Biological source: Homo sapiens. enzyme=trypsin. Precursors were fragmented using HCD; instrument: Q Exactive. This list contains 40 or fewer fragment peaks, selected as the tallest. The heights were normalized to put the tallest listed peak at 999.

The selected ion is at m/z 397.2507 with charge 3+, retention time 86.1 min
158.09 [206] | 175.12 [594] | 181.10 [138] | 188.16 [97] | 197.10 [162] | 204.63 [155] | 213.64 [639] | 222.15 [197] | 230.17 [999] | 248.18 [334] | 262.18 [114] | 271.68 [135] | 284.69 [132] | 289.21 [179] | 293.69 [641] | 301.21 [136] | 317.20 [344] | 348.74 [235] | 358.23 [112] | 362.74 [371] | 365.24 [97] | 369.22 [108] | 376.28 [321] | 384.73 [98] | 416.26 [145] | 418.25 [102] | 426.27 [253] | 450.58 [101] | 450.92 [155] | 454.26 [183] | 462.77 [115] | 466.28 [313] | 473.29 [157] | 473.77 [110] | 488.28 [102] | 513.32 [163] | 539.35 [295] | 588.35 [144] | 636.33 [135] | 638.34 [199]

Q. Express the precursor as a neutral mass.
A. A neutral mass of 1188.730 Da follows from (m/z − 1.00728) × 3.

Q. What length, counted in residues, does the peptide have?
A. 9 amino acid residues.

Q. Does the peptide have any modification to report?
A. Modified: yes (a TMT 6/10/11-plex tag on the N-terminus).

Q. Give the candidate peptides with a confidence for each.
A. [TMT6plex]-GRLPAPPPR
Certainty: 0.99

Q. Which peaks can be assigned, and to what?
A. {"cleaved tag": 230.17, "b2-NH3^2+": 213.64, "y1": 175.12, "b5^2+": 362.74, "y4": 466.28, "b3-NH3": 539.35, "b2-NH3": 426.27, "y1-NH3": 158.09, "b2^2+": 222.15, "y3": 369.22}